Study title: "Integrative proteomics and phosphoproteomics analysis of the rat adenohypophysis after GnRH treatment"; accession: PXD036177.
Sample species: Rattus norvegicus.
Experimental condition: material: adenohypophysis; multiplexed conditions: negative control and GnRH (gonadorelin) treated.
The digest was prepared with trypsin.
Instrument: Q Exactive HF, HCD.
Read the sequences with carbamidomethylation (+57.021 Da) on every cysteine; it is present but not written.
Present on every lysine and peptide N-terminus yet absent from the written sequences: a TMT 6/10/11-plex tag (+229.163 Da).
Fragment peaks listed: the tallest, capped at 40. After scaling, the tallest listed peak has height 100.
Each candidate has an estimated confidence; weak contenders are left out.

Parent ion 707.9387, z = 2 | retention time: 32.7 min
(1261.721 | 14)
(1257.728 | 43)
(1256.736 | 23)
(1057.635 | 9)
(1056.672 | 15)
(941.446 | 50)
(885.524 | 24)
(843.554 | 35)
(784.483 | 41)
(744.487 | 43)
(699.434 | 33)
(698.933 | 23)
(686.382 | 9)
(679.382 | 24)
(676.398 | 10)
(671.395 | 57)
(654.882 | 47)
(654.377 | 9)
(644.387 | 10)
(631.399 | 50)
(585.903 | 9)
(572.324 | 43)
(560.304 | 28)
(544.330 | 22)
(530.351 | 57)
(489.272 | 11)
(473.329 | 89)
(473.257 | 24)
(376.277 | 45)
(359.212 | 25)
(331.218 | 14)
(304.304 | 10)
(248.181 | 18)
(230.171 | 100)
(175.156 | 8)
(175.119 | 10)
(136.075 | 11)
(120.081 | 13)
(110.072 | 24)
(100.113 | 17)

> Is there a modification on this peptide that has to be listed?
The answer is no.

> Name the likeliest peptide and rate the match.
ENVVLTGPK
Chance of being right: 0.99
Other contenders: none found

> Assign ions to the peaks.
230.17 is whole tag | 473.33 is y2 | 530.35 is y3 | 671.40 is b4 | 631.40 is y4 | 376.28 is y1 | 744.49 is y5 | 572.32 is b3 | 784.48 is b5 | 843.55 is y6 | 699.43 is precursor-NH3²⁺ | 359.21 is b1 | 473.26 is b2 | 885.52 is b6 | 698.93 is precursor-H2O²⁺ | 544.33 is a3 | 1056.67 is y8 | 331.22 is a1

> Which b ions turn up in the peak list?
b1, b2, b3, b4, b5 and b6.

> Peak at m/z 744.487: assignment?
You are looking at y5 at m/z 744.487, which corresponds to the last 5 residues (LTGPK), charge 1+.

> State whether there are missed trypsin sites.
None.